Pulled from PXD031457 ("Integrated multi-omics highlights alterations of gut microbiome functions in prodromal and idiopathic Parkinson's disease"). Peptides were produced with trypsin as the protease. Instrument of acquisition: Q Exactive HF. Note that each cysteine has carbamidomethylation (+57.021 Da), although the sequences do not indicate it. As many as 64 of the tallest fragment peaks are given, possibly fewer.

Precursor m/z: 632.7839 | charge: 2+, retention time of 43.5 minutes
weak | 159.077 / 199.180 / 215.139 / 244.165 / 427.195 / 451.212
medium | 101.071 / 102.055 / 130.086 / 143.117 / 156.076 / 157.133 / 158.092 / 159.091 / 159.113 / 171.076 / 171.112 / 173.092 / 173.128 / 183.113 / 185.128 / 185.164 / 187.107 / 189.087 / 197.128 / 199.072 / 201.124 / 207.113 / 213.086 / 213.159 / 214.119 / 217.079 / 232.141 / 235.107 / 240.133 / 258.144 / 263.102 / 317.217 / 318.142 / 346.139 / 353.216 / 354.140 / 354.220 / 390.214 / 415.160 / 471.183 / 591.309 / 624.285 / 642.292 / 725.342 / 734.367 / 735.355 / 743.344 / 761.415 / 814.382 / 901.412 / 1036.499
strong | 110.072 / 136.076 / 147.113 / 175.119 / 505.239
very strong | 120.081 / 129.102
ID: ESFSATHN(deam)GWK, very high, 99%
Modifications: deamidation on N8
Precursor error: +1.0 ppm
Neutral mass: 1263.553 Da
Residues the ladder does not order: E1-S2, G9-W10
Fragment ions:
102.055 → a1
110.072 → immonium H
120.081 → immonium F
129.102 → y1-H2O
130.086 → y1-NH3
147.113 → y1
159.091 → immonium W
189.087 → a2
199.072 → b2-H2O
217.079 → b2
346.139 → b3-H2O
354.140 → int. THN(deam)
390.214 → y3
451.212 → y8++
505.239 → y4
642.292 → y5
725.342 → y6-H2O
743.344 → y6
814.382 → y7
901.412 → y8